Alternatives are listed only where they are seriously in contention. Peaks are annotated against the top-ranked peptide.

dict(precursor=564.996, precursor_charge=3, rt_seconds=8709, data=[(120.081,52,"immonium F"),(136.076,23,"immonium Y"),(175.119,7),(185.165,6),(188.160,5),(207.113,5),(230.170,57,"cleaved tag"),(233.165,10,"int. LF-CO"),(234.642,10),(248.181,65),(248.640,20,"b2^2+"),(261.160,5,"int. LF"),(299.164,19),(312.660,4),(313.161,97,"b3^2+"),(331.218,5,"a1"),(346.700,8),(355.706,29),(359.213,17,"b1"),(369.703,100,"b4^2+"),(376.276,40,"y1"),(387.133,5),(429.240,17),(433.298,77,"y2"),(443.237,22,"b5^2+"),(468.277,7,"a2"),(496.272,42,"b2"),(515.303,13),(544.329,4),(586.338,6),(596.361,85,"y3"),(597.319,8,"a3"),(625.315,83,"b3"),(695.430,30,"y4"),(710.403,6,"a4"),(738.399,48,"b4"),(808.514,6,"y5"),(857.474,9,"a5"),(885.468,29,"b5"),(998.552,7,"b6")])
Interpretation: [TMT6plex]-EHELFLVYGK[TMT6plex]
Confidence: very high, 99%
Intensity explained: 81% | Backbone bonds with an ion: 9 of 9 | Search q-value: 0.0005 | Protein's organism: Homo sapiens | Peptide ends: one end was not made by the enzyme | Order not fixed by the main ion series: none

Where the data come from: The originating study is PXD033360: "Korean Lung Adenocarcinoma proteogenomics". The sample analysed here came from Homo sapiens. Sample details: material: lung tissue; clinical group: never-smoker lung adenocarcinoma without EGFR or ALK alteration; extract: tryptic peptides, high-pH reversed-phase fraction, global proteome; fraction: 21. Proteins were proteolysed with trypsin. Spectra from Q Exactive, fragmentation method HCD.